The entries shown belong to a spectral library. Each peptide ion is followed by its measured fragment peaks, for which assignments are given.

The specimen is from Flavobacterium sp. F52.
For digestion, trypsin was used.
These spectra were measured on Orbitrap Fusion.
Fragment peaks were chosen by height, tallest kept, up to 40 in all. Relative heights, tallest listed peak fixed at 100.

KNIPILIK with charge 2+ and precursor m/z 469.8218
(843.389 27)
(825.405 8)
(821.515 10)
(810.543 58) [y7]
(792.532 14) [b7]
(779.392 26)
(764.541 5) [a7]
(756.355 6)
(696.499 21) [y6]
(679.450 47) [b6]
(664.437 5)
(662.420 7) [b6-NH3]
(651.454 15) [a6]
(638.297 12)
(609.321 10)
(585.322 6)
(584.328 7)
(583.416 100) [y5]
(566.365 46) [b5]
(560.237 8)
(550.393 5)
(549.338 13) [b5-NH3]
(538.372 7) [a5]
(497.246 6)
(461.813 17) [precursor-NH3++ iso1]
(461.309 15) [precursor-NH3++]
(453.277 6) [b4]
(452.232 5)
(447.715 6)
(439.274 6)
(437.314 17) [internal IPIL]
(409.315 6)
(373.280 19) [y3]
(356.226 13) [b3]
(347.168 6)
(339.205 9) [b3-NH3]
(338.222 5) [b3-H2O]
(325.229 6)
(324.230 20) [internal IPI]
(260.198 10) [y2]
ID confidence: 0.99